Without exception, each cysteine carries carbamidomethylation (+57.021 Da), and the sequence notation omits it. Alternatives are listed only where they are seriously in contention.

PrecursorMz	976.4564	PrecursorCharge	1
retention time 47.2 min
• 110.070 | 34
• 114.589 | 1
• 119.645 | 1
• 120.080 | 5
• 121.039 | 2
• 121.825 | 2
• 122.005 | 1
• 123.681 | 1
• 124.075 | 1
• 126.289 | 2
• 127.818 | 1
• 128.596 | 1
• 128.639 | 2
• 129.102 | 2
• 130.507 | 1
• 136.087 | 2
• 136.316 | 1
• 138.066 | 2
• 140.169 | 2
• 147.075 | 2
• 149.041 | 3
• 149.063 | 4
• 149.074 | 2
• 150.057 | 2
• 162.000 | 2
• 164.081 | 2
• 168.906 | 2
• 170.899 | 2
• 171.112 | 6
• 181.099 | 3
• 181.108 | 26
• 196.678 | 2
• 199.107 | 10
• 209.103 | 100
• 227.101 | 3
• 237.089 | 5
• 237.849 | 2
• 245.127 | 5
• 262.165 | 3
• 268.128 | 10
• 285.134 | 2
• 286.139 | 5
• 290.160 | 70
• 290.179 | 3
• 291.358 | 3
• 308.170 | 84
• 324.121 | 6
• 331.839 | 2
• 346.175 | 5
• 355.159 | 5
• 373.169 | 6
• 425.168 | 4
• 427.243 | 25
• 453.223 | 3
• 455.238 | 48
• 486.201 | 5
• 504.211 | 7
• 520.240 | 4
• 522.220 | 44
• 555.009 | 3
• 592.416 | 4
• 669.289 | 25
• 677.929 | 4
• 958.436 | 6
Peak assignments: [(150.057, "y1 +M"), (237.089, "y2 +S"), (324.121, "y3 +S"), (425.168, "y4 +T"), (522.220, "y5 +P"), (669.289, "y6 +F"), (209.103, "b2 +HA"), (308.170, "b3 +V"), (455.238, "b4 +F"), (504.211, "y5-H2O"), (181.108, "a2"), (427.243, "a4"), (958.436, "parent-H2O"), (171.112, "AV internal"), (199.107, "PT internal"), (245.127, "FP internal"), (268.128, "PTS-H2O internal"), (286.139, "PTS internal"), (346.175, "FPT internal"), (373.169, "PTSS internal"), (110.070, "imm. H"), (120.080, "imm. F")]
Top candidate: HAVFPTSSM
Estimated probability: 0.99
Elemental formula: C43H65N11O13S; Intensity explained: 74%; Protein: Beta-adducin (ADD2, P35612); Protein positions: 99-107; Precursor neutral mass: 975.449 Da

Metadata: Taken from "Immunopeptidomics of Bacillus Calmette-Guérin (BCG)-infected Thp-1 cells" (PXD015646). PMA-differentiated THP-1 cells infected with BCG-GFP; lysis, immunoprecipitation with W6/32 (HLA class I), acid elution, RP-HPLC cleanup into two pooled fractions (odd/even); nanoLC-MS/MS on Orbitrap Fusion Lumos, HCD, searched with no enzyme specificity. The analysis was done without digesting the sample with a protease. Spectra were acquired on Orbitrap Fusion Lumos.